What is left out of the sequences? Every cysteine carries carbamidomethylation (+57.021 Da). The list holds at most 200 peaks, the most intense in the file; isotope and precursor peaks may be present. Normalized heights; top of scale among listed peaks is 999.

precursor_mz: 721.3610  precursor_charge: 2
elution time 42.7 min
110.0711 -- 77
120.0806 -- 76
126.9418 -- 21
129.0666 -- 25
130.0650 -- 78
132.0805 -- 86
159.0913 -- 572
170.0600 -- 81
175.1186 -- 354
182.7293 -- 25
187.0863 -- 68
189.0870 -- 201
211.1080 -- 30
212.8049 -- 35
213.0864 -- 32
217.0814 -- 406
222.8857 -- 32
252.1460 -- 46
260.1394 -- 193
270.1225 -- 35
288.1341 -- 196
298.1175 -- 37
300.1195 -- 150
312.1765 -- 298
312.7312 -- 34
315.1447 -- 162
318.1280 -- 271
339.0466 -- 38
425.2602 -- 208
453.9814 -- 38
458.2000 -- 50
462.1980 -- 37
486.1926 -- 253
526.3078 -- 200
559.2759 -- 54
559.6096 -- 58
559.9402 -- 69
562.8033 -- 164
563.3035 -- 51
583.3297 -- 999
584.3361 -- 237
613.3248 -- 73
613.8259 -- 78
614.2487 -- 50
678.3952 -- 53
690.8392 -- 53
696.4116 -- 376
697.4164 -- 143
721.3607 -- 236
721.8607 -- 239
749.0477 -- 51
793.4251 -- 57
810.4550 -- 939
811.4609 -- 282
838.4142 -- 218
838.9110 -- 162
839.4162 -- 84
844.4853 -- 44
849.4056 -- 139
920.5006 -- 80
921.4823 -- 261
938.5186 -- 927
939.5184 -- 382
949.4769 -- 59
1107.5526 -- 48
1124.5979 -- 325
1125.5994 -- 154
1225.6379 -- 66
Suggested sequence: SETWQNLGTLHR (confidence 99%)
Elemental formula: C62H96N20O20
Matched intensity: 84%
Protein match: Putative protein-lysine deacylase ABHD14B (ABHD14B, Q96IU4)
Location: 45-56
Precursor neutral mass: 1440.707 Da
Residues the ladder does not order: S1-E2
Marked peaks:
- H immonium, 110.0711
- W immonium, 159.0913
- y1, 175.1186
- a2, 189.0870
- b2, 217.0814
- TW-CO internal, 260.1394
- TW-H2O internal, 270.1225
- TW internal, 288.1341
- b3-H2O, 300.1195
- y2, 312.1765
- WQ internal, 315.1447
- b3, 318.1280
- y3, 425.2602
- b4-H2O, 486.1926
- y4, 526.3078
- y9^2, 562.8033
- y9^2 M+1, 563.3035
- y5, 583.3297
- y5 M+1, 584.3361
- y10^2, 613.3248
- y10^2 M+1, 613.8259
- b5-H2O, 614.2487
- y6-H2O, 678.3952
- y6, 696.4116
- y6 M+1, 697.4164
- prec^2, 721.3607
- prec^2 M+1, 721.8607
- y7-NH3, 793.4251
- y7, 810.4550
- y7 M+1, 811.4609
- y8-H2O, 920.5006
- y8-NH3, 921.4823
- y8, 938.5186
- y8 M+1, 939.5184
- y9, 1124.5979
- y9 M+1, 1125.5994
- y10, 1225.6379

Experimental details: The sample analysed here came from Homo sapiens. Fragment ions were generated by HCD.